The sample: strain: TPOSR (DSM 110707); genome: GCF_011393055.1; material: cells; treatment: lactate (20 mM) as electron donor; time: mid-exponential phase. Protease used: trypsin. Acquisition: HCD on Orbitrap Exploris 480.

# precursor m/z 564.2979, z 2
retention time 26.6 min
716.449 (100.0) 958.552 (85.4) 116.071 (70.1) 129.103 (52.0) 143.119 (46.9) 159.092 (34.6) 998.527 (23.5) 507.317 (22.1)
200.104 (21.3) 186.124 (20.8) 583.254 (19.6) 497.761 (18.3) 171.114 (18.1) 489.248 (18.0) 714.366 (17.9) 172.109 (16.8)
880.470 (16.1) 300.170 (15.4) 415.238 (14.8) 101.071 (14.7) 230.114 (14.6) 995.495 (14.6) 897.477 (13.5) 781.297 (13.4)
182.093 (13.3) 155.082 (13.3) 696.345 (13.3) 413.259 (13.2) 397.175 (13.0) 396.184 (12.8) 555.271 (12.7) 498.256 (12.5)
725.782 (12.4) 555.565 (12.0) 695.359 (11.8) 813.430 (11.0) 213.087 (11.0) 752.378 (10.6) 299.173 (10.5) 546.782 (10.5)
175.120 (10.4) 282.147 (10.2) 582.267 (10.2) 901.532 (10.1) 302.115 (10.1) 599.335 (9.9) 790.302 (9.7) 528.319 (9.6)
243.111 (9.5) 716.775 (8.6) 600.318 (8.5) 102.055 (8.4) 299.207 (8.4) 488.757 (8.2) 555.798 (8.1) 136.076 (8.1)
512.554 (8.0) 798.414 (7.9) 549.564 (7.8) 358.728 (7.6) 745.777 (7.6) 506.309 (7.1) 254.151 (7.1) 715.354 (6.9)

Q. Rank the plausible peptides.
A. QAVDWLGKNP
Confidence: very high, 99%
Next best: -

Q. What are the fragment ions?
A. 116.071 -> y1, 159.092 -> immonium W, 200.104 -> b2, 583.254 -> b5-NH3, 497.761 -> b9-H2O++, 172.109 -> a2, 880.470 -> b8-H2O, 300.170 -> internal GKN, 101.071 -> a1, 230.114 -> y2, 995.495 -> b9-NH3, 182.093 -> b2-H2O, 696.345 -> b6-NH3, 397.175 -> b4-NH3, 498.256 -> b9-NH3++, 695.359 -> b6-H2O, 213.087 -> y2-NH3, 752.378 -> b7-H2O, 299.173 -> b3, 282.147 -> b3-NH3, 582.267 -> b5-H2O, 528.319 -> y5, 299.207 -> internal LGK
Likely interfering peptide: AVGGQPLFIAR/2 at m/z 564.83, with 171.114 -> b2, 175.120 -> y1, 506.309 -> y4, 716.449 -> y6, 901.532 -> y8, 958.552 -> y9